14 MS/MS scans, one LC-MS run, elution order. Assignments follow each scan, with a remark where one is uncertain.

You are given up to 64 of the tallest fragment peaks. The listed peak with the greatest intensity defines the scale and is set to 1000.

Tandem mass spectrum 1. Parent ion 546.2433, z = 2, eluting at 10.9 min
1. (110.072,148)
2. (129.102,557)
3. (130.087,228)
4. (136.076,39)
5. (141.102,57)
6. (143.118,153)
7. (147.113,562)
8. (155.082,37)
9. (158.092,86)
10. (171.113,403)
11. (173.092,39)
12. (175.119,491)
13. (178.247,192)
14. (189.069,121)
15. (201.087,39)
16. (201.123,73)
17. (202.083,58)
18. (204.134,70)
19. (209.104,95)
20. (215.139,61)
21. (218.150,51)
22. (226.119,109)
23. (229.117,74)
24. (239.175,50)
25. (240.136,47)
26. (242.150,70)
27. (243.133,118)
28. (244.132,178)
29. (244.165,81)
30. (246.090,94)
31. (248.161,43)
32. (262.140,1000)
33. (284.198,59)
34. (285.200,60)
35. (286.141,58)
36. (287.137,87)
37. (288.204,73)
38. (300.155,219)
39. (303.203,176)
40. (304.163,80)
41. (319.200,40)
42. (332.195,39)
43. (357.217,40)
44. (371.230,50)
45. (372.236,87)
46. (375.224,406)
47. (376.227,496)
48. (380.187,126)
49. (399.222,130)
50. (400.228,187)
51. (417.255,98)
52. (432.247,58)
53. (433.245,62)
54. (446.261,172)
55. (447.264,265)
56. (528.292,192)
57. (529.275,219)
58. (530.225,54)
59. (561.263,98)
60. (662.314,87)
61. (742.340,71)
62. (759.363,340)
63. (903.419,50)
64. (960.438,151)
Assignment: unassigned

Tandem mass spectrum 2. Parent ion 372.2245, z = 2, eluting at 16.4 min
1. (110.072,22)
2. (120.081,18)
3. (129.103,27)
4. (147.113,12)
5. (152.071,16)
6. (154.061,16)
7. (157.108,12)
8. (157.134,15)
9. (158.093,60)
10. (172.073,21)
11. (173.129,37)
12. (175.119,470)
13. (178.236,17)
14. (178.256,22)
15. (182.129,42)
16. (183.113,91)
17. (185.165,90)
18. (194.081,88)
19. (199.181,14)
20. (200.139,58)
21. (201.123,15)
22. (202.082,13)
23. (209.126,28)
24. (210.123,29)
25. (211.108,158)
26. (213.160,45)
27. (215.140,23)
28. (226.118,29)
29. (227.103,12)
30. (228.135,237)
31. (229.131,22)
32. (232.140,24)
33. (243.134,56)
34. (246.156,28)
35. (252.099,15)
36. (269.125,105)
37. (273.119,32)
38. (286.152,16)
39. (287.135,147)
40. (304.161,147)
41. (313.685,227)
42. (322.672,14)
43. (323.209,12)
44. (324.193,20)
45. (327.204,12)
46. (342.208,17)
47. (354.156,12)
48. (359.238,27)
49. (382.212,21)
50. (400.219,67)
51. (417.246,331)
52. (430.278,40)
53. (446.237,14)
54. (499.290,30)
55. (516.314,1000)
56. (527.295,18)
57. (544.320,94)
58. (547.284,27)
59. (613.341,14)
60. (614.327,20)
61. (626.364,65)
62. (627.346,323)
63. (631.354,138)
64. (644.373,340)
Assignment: none found
Some peaks fit a peptide that may have been co-isolated: LSNALAR (2+), giving y_1 175.119, b_2 201.123, y_2 246.156, y_3 359.238, y_4 430.278, b_5 499.290, y_5 544.320, y_6 631.354

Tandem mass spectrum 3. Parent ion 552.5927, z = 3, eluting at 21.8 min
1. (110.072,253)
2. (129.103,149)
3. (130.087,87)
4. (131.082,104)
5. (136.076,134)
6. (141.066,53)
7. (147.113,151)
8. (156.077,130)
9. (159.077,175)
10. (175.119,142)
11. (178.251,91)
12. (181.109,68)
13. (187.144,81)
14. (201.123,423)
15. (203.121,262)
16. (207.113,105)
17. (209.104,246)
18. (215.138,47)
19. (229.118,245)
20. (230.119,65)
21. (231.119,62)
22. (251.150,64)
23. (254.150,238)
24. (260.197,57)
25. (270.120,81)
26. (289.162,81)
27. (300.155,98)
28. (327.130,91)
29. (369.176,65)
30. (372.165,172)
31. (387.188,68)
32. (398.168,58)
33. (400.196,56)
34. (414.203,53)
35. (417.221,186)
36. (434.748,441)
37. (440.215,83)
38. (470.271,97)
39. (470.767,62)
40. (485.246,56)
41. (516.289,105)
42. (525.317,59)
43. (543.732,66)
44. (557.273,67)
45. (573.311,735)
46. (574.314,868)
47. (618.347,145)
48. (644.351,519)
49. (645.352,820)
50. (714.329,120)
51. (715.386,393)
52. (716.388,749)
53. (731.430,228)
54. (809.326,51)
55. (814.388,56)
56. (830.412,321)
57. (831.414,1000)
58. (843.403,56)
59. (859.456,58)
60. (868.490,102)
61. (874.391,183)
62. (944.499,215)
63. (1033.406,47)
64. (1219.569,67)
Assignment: unassigned
Some peaks fit a peptide that may have been co-isolated: GTLDAAGVQNR (2+), giving b_2 159.077, y_1 175.119, y_2 289.162, b_4 387.188, y_3 417.221, y_4 516.289, y_5 573.311, y_6 644.351, y_7 715.386, y_8 830.412

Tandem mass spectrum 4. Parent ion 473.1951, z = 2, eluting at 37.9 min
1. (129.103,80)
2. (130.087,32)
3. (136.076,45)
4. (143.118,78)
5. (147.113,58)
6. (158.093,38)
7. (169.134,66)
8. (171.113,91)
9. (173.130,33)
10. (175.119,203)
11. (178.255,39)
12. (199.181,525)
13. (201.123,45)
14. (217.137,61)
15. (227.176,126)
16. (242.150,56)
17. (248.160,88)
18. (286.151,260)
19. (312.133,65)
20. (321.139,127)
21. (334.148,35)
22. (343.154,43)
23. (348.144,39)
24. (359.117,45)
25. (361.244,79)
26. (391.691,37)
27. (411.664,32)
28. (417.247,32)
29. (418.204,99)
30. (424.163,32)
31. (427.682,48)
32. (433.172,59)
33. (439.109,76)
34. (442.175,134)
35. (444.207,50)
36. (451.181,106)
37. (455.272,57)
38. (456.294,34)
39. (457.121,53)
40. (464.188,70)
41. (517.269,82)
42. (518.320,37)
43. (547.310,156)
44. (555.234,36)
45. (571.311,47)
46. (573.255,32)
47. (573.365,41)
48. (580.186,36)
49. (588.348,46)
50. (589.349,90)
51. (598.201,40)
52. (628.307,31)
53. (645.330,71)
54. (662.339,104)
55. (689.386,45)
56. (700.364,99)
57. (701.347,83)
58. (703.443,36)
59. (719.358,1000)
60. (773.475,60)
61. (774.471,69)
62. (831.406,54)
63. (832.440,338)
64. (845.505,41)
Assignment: no confident match
Some peaks fit a peptide that may have been co-isolated: ILGDGELTK (2+), giving y_1 147.113, b_2 227.176, y_2 248.160, y_3 361.244, y_5 547.310, y_6 662.339, y_7 719.358, y_8 832.440

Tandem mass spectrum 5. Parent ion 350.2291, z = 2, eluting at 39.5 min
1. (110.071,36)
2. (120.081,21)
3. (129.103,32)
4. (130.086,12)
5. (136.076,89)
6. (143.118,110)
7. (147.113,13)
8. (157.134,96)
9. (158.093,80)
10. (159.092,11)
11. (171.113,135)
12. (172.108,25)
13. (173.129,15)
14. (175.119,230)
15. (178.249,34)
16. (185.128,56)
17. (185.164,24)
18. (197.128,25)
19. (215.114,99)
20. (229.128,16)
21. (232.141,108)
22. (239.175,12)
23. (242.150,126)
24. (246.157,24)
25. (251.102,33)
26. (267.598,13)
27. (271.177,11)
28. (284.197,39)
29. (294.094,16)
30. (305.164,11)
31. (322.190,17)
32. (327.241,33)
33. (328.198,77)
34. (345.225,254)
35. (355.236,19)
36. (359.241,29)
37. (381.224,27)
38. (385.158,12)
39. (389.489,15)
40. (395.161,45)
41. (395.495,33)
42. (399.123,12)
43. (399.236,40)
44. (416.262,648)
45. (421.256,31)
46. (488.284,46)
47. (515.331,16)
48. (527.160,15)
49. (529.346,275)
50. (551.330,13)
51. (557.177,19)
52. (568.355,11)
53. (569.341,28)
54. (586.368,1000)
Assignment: LGLAIGR, fairly confident
Peak annotations:
m/z 143.118: a_2
m/z 157.134: internal LA-CO
m/z 158.093: y_1-NH3
m/z 171.113: b_2
m/z 175.119: y_1
m/z 185.128: internal LA
m/z 215.114: y_2-NH3
m/z 232.141: y_2
m/z 242.150: internal GLA
m/z 284.197: b_3
m/z 327.241: a_4
m/z 328.198: y_3-NH3
m/z 345.225: y_3
m/z 355.236: b_4
m/z 399.236: y_4-NH3
m/z 416.262: y_4
m/z 529.346: y_5
m/z 569.341: y_6-NH3
m/z 586.368: y_6

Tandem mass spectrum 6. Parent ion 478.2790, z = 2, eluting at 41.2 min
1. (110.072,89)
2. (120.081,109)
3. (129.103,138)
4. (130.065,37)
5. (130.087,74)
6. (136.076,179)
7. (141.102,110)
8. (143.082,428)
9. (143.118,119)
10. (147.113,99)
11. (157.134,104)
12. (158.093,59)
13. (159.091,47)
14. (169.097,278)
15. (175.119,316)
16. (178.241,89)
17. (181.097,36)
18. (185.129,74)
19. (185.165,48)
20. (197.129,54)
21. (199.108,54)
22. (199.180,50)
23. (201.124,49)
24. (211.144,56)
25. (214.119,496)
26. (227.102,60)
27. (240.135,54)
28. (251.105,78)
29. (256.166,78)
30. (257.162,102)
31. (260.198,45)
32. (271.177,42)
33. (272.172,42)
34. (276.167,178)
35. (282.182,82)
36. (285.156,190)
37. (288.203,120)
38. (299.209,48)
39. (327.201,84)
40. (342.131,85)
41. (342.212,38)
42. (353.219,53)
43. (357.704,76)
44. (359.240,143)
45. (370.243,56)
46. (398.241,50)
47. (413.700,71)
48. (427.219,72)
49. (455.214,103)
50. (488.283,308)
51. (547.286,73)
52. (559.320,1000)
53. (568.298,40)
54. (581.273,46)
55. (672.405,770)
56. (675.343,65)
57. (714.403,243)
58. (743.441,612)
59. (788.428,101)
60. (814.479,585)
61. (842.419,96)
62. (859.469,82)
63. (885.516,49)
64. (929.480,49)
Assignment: AAVPEDIIK, leaning
Peak annotations:
m/z 129.103: y_1-H2O
m/z 130.087: y_1-NH3
m/z 143.082: b_2
m/z 147.113: y_1
m/z 260.198: y_2
m/z 357.704: y_6²⁺
m/z 398.241: y_7-H2O²⁺
m/z 714.403: y_6
Likely interfering peptide: AAAALAEALR (2+), giving y_1 175.119, b_3 214.119, b_4 285.156, y_2 288.203, y_3 359.240, y_4 488.283, y_5 559.320, y_6 672.405, y_7 743.441, y_8 814.479, y_9 885.516

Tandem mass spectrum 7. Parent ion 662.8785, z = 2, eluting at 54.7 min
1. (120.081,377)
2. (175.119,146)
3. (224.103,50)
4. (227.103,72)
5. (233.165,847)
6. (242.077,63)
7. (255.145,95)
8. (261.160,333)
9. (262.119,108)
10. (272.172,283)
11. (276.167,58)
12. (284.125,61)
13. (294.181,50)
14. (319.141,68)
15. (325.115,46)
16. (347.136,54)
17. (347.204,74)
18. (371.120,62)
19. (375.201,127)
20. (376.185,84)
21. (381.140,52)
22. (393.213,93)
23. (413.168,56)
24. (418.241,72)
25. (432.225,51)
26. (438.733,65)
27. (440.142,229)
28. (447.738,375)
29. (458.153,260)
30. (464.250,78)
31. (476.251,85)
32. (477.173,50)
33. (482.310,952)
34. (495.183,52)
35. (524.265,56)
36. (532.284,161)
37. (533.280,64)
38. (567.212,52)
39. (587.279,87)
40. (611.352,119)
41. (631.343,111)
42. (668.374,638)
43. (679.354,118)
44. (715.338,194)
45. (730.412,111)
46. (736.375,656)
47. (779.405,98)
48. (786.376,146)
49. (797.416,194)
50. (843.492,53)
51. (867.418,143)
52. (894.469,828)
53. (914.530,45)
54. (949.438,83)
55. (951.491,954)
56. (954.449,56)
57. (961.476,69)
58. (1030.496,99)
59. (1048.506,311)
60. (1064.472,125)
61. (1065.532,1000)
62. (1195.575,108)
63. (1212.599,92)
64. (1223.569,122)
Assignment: EPLAAIVGPTATGK, leaning
Peak annotations:
m/z 227.103: b_2
m/z 393.213: b_4-H2O
m/z 464.250: b_5-H2O
m/z 631.343: y_7
m/z 730.412: y_8
m/z 843.492: y_9
m/z 914.530: y_10
Likely interfering peptide: LFNGPEGEPLPR (2+), giving y_1 175.119, b_2 261.160, y_2 272.172, b_3 375.201, b_4 432.225, y_4 482.310, y_5 611.352, y_6 668.374, b_7 715.338, y_7 797.416, y_8 894.469, y_9 951.491, y_10 1065.532, y_11 1212.599

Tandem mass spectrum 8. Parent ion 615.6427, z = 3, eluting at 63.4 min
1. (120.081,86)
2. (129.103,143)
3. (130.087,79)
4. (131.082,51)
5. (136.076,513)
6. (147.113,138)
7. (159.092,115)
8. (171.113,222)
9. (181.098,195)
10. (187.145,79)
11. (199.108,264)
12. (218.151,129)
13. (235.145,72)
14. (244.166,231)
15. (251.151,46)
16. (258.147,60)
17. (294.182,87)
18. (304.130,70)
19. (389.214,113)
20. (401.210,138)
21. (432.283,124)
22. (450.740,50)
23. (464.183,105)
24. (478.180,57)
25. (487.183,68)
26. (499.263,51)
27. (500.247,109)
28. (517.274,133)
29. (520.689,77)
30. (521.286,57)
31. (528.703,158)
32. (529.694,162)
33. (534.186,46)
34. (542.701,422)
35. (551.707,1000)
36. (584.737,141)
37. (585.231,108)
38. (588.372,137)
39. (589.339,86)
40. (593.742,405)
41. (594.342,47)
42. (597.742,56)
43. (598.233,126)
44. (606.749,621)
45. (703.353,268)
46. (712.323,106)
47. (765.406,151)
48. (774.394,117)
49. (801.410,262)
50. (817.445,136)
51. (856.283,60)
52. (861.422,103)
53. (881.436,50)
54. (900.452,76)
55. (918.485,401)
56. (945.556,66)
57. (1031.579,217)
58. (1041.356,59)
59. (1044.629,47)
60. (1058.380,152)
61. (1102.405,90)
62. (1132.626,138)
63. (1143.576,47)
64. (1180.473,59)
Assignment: unknown
Some peaks fit a peptide that may have been co-isolated: FPHLVGNYGSAWQNQK (3+), giving y_1 147.113, y_3 389.214, y_4 517.274, b_5 594.342, y_5 703.353, b_7 765.406, y_6 774.394, y_7 861.422

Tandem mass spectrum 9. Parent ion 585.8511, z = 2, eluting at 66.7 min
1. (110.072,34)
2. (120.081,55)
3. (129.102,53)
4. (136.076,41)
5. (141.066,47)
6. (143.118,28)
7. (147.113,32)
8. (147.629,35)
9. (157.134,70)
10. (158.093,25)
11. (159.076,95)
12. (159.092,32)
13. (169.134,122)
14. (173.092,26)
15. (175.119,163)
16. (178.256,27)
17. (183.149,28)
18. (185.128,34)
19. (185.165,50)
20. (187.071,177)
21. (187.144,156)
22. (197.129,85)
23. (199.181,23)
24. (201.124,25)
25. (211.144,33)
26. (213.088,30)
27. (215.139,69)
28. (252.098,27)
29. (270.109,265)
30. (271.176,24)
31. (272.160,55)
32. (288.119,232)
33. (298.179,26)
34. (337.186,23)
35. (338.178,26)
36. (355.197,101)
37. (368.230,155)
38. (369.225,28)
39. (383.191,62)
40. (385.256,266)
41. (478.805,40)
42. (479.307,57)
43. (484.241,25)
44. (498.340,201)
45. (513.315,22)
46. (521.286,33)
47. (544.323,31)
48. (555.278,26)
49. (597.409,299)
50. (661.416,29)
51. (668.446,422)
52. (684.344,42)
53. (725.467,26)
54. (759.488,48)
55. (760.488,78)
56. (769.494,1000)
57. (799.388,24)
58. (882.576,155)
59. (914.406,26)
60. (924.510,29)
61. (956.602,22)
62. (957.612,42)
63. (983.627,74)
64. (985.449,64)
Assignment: unknown
Some peaks fit a peptide that may have been co-isolated: GETITAVIPIR (2+), giving y_1 175.119, b_2 187.071, b_3 288.119, y_3 385.256, y_4 498.340, y_5 597.409, y_6 668.446, y_7 769.494, y_8 882.576, y_9 983.627

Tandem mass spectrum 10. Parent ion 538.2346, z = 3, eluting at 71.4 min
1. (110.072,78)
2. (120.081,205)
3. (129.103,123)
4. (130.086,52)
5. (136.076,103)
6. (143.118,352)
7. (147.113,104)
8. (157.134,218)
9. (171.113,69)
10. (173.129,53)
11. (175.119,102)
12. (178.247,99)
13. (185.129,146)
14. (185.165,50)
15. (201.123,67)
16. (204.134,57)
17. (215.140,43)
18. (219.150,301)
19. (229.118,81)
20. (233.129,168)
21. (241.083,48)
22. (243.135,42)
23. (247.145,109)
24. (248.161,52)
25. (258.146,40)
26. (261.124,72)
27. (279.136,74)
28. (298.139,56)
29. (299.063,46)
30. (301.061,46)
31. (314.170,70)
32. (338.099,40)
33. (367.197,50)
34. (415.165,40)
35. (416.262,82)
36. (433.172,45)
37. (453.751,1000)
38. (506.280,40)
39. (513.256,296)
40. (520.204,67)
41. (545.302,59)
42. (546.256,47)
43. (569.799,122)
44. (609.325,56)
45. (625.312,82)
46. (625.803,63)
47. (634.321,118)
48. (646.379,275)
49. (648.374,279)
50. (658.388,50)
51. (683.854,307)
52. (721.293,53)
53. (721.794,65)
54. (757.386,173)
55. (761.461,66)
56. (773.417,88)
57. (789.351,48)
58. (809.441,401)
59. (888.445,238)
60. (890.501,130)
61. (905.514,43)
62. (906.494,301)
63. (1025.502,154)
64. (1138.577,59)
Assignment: none found
Some peaks fit a peptide that may have been co-isolated: VFVELHDDLEAVAR (3+), giving y_1 175.119, b_2 247.145, y_4 416.262, y_5 545.302, y_6 658.388, y_7 773.417, y_8 888.445, y_9 1025.502

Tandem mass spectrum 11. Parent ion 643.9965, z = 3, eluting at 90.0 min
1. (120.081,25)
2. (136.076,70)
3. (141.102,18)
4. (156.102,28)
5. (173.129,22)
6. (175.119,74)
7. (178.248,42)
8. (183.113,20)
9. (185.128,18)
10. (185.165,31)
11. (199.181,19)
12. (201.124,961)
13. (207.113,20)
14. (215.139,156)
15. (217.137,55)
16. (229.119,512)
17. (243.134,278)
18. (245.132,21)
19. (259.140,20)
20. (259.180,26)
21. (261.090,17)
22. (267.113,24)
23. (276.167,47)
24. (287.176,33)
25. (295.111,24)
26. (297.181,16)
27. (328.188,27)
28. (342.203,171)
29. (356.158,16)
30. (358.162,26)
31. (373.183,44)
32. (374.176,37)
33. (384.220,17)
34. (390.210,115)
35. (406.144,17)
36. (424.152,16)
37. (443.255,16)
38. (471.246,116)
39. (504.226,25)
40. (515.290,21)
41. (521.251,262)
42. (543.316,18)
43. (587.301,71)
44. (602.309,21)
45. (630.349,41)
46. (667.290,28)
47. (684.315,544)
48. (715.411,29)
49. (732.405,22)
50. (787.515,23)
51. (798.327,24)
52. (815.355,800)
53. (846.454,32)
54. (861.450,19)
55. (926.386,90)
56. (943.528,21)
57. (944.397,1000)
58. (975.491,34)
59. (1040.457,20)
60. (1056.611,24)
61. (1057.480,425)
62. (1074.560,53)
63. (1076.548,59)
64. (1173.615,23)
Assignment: YAELVYDGNWFSPLKK, tentative
Peak annotations:
m/z 120.081: imm F
m/z 136.076: imm Y
m/z 207.113: a_2
m/z 587.301: y_10-H2O²⁺
m/z 1173.615: y_10-H2O
Likely interfering peptide: DIIEMYMNTR (2+), giving y_1 175.119, b_2 229.119, y_2 276.167, b_3 342.203, y_3 390.210, b_4 471.246, y_4 521.251, y_5 684.315, y_6 815.355, y_7 944.397, y_8 1057.480

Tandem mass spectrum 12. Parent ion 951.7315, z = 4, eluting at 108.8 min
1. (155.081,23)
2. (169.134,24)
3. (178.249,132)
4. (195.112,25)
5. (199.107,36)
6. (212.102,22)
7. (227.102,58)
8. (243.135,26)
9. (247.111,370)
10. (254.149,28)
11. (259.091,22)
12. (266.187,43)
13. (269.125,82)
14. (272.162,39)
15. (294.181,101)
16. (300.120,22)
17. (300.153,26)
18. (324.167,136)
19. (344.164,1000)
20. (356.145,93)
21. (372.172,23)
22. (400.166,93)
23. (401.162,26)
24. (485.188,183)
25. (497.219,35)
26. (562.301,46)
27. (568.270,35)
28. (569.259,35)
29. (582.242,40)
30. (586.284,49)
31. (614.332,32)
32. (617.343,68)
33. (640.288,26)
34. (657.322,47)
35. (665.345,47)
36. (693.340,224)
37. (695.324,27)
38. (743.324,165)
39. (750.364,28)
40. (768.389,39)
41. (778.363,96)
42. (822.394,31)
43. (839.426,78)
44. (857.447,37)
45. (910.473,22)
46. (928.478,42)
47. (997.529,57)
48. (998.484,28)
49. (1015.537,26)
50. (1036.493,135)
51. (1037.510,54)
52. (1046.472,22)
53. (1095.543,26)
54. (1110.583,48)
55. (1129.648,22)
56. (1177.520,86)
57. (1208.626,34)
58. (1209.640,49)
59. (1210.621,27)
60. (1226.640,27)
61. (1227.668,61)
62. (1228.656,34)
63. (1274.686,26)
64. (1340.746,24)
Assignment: SALENAASIASLVLTTESLIADIPEEEPPVPGGGMPPM, fairly confident
Peak annotations:
m/z 155.081: internal PG
m/z 195.112: internal PP
m/z 199.107: internal PE-CO
m/z 212.102: internal PGG
m/z 227.102: internal PE
m/z 243.135: internal LE
m/z 247.111: y_2
m/z 254.149: b_3-H2O
m/z 259.091: internal EE
m/z 269.125: internal PGGG
m/z 272.162: b_3
m/z 294.181: internal PPV
m/z 344.164: y_3
m/z 356.145: internal PEE
m/z 400.166: internal PGGGM
m/z 485.188: internal PEEE
m/z 497.219: internal PGGGMP
m/z 568.270: b_6-H2O
m/z 569.259: b_6-NH3
m/z 582.242: internal PEEEP
m/z 586.284: b_6
m/z 640.288: b_7-NH3
m/z 657.322: b_7
m/z 743.324: y_8
m/z 839.426: b_9-H2O
m/z 857.447: b_9
m/z 910.473: b_10-H2O
m/z 928.478: b_10
m/z 998.484: b_11-NH3
m/z 1036.493: y_11
m/z 1110.583: b_12-H2O
m/z 1209.640: b_13-H2O
m/z 1210.621: b_13-NH3
m/z 1227.668: b_13
m/z 1340.746: b_14

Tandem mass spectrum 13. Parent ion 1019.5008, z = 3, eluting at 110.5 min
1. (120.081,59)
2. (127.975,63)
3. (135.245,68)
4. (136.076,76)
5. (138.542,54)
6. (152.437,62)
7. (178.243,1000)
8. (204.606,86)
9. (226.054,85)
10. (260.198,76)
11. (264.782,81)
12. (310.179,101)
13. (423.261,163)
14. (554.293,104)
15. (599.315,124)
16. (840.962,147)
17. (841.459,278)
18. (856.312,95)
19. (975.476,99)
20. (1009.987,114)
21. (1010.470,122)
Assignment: unassigned

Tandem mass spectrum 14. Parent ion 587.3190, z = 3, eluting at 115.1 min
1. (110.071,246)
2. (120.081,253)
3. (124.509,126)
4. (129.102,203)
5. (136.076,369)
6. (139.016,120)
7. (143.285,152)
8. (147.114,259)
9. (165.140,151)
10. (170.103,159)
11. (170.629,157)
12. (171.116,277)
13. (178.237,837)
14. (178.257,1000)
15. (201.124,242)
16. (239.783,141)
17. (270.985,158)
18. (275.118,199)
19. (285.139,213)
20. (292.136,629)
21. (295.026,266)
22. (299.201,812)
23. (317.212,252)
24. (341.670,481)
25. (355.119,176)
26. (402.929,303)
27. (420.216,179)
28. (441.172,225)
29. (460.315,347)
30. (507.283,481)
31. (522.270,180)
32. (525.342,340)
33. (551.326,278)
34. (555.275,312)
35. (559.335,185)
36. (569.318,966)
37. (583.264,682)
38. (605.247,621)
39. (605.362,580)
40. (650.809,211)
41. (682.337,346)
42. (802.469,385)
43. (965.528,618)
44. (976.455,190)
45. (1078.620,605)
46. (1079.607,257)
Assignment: no confident match

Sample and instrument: Biological source: Moorella thermoacetica ATCC 39073. Recorded for this sample: strain: ATCC 39073. Proteolysis: trypsin. Measured on Orbitrap Fusion Lumos (HCD).